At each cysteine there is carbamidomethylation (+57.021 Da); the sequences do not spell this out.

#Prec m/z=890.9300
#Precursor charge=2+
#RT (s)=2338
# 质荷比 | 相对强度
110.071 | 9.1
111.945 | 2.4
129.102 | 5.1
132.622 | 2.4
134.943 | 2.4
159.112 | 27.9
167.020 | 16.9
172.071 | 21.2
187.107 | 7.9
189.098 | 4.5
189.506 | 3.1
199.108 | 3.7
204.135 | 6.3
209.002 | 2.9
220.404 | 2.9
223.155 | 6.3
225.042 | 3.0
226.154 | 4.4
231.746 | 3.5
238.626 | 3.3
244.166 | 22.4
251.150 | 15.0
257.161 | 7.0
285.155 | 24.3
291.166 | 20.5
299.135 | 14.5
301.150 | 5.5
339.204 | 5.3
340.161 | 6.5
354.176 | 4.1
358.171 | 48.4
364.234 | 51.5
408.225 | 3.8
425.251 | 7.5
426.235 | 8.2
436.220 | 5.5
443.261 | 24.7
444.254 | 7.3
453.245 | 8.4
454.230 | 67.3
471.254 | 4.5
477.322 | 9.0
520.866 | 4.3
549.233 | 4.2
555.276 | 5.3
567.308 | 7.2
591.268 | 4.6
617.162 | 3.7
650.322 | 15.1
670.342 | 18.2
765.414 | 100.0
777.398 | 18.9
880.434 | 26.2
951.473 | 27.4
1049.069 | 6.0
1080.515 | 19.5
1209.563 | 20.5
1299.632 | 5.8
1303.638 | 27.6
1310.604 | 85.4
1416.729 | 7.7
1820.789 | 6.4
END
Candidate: SVNGITEEADPTIYSGK [0.99]
Molecular formula: C76H121N19O30
Monoisotopic mass: 1779.8527 Da
Mass error: -4.1 ppm
Explained intensity: 63%
Organism: Homo sapiens
Fragment matches:
129.102,y1-H2O
159.112,a2
172.071,int(NG)
187.107,b2
199.108,int(PT)
204.135,y2
285.155,int(NGI)
291.166,y3
301.150,b3
340.161,b4-H2O
358.171,b4
436.220,y4-H2O
443.261,a5
453.245,b5-H2O
454.230,y4
471.254,b5
555.276,b6-NH3
567.308,y5
765.414,y7
880.434,y8
951.473,y9
1080.515,y10
1209.563,y11
1310.604,y12

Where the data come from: The sample was taken from Homo sapiens. Which fragmentation method? HCD.